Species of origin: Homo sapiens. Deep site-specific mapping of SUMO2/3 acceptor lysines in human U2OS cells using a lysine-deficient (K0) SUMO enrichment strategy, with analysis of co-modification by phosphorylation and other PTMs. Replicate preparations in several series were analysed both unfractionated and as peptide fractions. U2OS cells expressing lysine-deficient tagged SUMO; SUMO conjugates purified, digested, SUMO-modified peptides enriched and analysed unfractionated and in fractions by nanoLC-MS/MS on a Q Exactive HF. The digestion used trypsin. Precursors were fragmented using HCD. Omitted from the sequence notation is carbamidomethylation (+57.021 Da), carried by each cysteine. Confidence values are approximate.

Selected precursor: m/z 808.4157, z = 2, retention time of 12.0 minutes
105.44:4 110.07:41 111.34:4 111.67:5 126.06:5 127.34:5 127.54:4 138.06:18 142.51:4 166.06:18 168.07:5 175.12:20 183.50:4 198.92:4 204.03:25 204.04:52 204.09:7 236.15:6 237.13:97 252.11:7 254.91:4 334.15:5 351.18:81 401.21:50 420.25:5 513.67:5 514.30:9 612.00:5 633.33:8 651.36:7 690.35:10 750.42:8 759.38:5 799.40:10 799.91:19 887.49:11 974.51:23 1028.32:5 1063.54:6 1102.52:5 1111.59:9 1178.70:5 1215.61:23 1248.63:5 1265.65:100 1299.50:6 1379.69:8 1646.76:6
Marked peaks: 175.12 -> y1; 401.21 -> y3; 514.30 -> y4; 651.36 -> y5; 750.42 -> y6; 887.49 -> y7; 974.51 -> y8; 1111.59 -> y9; 1265.65 -> y11; 633.33 -> y11^2; 1379.69 -> y12; 690.35 -> y12^2; 237.13 -> b2; 351.18 -> b3; 1102.52 -> b10; 1215.61 -> b11; 1248.63 -> y11-NH3; 334.15 -> b3-NH3; 799.40 -> prec-H2O^2; 799.91 -> prec-NH3^2; 252.11 -> internal-HN; 110.07 -> imm H
Suggested sequence: VHNPGHSHVHLPER, 99%
Molecular formula: C70H106N26O19 | Theoretical neutral mass: 1614.8128 Da | Precursor error: +2.5 ppm | Share of listed intensity explained: 71% | Cleavages seen: 10 of 13 | From protein: Zinc transporter ZIP10 (SLC39A10, Q9ULF5) | Taxon: Homo sapiens | Neutral mass: 1614.817 Da